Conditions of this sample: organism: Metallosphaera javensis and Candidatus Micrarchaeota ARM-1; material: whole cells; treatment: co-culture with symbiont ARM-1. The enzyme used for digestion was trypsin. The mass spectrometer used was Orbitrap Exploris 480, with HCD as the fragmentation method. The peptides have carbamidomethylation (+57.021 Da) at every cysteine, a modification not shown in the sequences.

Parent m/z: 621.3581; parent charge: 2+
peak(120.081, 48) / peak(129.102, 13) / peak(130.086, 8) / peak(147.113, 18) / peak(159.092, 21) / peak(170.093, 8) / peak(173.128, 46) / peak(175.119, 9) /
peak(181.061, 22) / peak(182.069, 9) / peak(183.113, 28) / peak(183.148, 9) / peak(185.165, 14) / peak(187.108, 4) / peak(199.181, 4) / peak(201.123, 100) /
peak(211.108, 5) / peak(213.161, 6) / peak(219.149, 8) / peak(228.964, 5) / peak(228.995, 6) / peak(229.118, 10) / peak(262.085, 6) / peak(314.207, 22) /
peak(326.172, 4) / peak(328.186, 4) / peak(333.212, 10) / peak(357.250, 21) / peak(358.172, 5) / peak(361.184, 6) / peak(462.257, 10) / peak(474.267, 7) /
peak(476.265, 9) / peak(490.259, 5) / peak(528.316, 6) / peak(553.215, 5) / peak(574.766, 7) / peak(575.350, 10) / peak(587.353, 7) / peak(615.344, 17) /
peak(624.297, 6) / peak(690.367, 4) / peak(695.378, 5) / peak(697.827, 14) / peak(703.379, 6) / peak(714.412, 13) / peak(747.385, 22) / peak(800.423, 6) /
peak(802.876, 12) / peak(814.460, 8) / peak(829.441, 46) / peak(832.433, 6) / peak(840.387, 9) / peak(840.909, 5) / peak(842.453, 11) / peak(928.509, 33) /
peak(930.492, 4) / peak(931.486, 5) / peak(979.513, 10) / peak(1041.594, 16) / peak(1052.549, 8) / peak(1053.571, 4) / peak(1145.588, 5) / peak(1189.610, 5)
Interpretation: SLLVDVSGNPLK
Est. probability: 99%
Modified residues: none
Backbone bonds with an ion: 7 of 11
Residues whose order the peaks leave open: S1-L2, D5-V6, G8-N9, P10-L11
Peak identities:
129.102  y1-H2O+
130.086  y1-NH3+
147.113  y1+
173.128  a2+
183.113  b2-H2O+
185.165  internal-LV-CO
187.108  internal-VS
201.123  b2+
213.161  internal-LV
314.207  b3+
328.186  internal-LVD
357.250  y3+
358.172  internal-VSGN
528.316  y5+
615.344  y6+
829.441  y8+
928.509  y9+
1041.594  y10+